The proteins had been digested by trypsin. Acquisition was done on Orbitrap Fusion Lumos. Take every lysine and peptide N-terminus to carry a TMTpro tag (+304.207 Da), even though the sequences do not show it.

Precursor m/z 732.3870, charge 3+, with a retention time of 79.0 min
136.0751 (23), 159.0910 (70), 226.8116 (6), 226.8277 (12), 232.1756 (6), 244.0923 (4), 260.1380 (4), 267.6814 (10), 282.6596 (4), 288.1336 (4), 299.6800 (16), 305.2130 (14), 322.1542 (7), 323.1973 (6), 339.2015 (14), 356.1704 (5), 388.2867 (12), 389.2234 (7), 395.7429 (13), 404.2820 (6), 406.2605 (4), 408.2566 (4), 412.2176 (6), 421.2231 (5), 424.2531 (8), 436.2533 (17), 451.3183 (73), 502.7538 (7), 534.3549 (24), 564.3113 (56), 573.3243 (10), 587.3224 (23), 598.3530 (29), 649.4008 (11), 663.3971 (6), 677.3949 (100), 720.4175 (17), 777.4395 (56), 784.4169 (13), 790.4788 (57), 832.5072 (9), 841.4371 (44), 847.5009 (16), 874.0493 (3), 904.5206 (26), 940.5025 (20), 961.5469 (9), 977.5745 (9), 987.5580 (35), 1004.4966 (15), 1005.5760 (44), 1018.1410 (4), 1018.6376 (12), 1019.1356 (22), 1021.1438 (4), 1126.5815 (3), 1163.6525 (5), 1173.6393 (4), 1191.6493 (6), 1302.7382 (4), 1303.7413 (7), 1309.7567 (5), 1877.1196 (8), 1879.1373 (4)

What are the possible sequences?
* MQLIGGTWYGGEM(ox)K (very high, 99%)

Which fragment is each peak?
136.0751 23 Y immonium
159.0910 70 W immonium
226.8116 6 unknown
226.8277 12 unknown
232.1756 6 unknown
244.0923 4 int. GGE
260.1380 4 int. TW-CO
267.6814 10 y2-CH4SO²⁺
282.6596 4 unknown
288.1336 4 int. TW
299.6800 16 y2²⁺
305.2130 14 tag ion
322.1542 7 unknown
323.1973 6 unknown
339.2015 14 unknown
356.1704 5 unknown
388.2867 12 unknown
389.2234 7 y5-CH4SO²⁺
395.7429 13 unknown
404.2820 6 unknown
406.2605 4 unknown
408.2566 4 a1
412.2176 6 y5-H2O²⁺
421.2231 5 y5²⁺
424.2531 8 unknown
436.2533 17 b1
451.3183 73 y1
502.7538 7 y6²⁺
534.3549 24 y2-CH4SO
564.3113 56 b2
573.3243 10 unknown
587.3224 23 unknown
598.3530 29 y2
649.4008 11 a3
663.3971 6 y3-CH4SO
677.3949 100 b3
720.4175 17 y4-CH4SO
777.4395 56 y5-CH4SO
784.4169 13 y4
790.4788 57 b4
832.5072 9 unknown
841.4371 44 y5
847.5009 16 b5
874.0493 3 unknown
904.5206 26 b6
940.5025 20 y6-CH4SO
961.5469 9 unknown
977.5745 9 a7
987.5580 35 b7-H2O
1004.4966 15 y6
1005.5760 44 b7
1018.1410 4 unknown
1018.6376 12 unknown
1019.1356 22 unknown
1021.1438 4 unknown
1126.5815 3 y7-CH4SO
1163.6525 5 a8
1173.6393 4 b8-H2O
1191.6493 6 b8
1302.7382 4 unknown
1303.7413 7 unknown
1309.7567 5 unknown
1877.1196 8 unknown
1879.1373 4 unknown

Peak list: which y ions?
y1, y2, y4, y5 and y6.

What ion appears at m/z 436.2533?
The ion b1 accounts for m/z 436.2533: the first residue (M), charge 1+.